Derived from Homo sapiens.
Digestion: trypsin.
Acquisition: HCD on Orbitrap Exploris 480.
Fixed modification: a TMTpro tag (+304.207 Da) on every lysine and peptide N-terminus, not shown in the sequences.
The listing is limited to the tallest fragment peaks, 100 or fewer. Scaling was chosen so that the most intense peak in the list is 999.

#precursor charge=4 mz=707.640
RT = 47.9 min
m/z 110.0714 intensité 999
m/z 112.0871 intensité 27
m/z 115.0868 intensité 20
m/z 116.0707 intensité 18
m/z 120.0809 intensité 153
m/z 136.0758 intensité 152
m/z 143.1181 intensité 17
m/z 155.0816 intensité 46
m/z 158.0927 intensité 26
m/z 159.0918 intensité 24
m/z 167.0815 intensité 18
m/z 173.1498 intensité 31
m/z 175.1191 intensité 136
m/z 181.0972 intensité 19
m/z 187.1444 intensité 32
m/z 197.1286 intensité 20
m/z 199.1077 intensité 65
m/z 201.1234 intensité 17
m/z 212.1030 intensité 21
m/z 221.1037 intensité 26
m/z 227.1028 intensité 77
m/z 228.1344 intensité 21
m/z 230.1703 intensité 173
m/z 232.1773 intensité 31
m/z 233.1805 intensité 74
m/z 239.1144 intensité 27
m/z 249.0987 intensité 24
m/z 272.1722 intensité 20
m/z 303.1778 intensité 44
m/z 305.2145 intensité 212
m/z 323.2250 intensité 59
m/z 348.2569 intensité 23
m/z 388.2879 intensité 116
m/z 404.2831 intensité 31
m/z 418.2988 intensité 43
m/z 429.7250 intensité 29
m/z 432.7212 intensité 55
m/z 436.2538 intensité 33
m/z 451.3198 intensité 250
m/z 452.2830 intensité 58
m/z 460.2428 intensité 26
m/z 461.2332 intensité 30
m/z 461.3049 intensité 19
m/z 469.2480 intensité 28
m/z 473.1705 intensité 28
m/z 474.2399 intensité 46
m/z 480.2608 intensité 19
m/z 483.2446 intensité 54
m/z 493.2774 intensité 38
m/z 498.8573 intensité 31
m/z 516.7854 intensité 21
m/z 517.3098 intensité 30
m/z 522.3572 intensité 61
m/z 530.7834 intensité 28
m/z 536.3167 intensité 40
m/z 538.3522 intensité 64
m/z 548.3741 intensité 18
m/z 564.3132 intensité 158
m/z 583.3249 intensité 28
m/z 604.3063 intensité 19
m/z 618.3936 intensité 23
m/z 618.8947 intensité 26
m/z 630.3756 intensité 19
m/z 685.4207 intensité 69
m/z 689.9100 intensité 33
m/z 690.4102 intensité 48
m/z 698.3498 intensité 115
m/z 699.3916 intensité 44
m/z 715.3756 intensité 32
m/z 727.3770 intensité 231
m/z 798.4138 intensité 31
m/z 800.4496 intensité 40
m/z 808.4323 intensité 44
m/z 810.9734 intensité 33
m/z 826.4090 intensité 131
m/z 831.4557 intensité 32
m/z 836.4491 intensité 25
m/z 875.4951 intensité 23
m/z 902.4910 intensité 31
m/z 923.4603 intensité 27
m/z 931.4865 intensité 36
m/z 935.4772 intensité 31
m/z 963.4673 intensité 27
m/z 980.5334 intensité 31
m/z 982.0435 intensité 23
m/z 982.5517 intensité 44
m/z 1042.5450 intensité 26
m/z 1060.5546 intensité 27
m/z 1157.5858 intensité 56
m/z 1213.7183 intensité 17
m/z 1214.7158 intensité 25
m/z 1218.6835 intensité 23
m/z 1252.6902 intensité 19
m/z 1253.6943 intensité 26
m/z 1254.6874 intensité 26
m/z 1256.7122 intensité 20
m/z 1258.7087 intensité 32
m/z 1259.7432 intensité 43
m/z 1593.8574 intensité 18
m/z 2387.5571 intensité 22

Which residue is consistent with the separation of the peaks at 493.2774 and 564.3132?
Peak-to-peak difference 71.0358; matches alanine (A), residue mass 71.0371.

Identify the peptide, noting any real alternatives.
MGAYHTIELEPNRQFTLAK
Probability correct: 99%
Alternative assignments: none

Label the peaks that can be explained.
y1+ at 451.3198, y2+ at 522.3572, y9++ at 689.9100, y11++ at 810.9734, y12++ at 875.4951, y14++ at 982.5517, b1+ at 436.2538, b2+ at 493.2774, b3+ at 564.3132, b4+ at 727.3770, b5++ at 432.7212, b6++ at 483.2446, b8++ at 604.3063, b6-H2O++ at 474.2399, b7-H2O+ at 1060.5546, b7-H2O++ at 530.7834, a3+ at 536.3167, int(EP-CO) at 199.1077, int(PN) at 212.1030, int(HT-H2O) at 221.1037, int(EP) at 227.1028, int(HT) at 239.1144, imm. H at 110.0714, imm. R-NH3 at 112.0871, imm. F at 120.0809, imm. Y at 136.0758, cleaved tag at 305.2145, y9++ 13C at 690.4102